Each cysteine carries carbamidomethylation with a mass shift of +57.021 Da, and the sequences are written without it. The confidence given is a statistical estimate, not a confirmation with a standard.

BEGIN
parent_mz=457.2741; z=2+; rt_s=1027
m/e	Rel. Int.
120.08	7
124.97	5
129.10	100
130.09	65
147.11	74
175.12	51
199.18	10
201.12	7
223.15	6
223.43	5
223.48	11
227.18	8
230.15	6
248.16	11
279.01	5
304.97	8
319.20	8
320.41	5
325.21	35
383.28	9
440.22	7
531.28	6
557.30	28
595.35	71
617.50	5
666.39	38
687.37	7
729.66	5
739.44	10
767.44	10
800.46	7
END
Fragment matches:
- 129.10: y1-H2O
- 147.11: y1
- 595.35: b5
- 130.09: y1-NH3
- 666.39: b6
- 248.16: y2
- 767.44: b7
- 199.18: a2
- 739.44: a7
- 383.28: b3
- 319.20: y3
- 227.18: b2
- 440.22: int. RPDA
- 800.46: y7
- 687.37: y6
- 230.15: y2-H2O
- 531.28: y5
Top candidate: ILRPDATK
Est. probability: 99%
Formula: C40H72N12O12
Matched intensity: 71%
Cleavages seen: 6 of 7
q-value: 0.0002
Organism: Mus musculus
Observed mass: 912.534 Da
Residues the ladder does not order: P4-D5

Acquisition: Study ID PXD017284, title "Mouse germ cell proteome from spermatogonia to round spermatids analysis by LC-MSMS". The analysed material came from Mus musculus. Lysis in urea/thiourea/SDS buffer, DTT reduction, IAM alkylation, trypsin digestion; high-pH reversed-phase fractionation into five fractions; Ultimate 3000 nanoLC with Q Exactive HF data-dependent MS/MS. The sample: material: male germ cells; fraction: fraction 4. The proteins underwent trypsin digestion. Acquisition details: instrument Q Exactive HF, fragmentation HCD.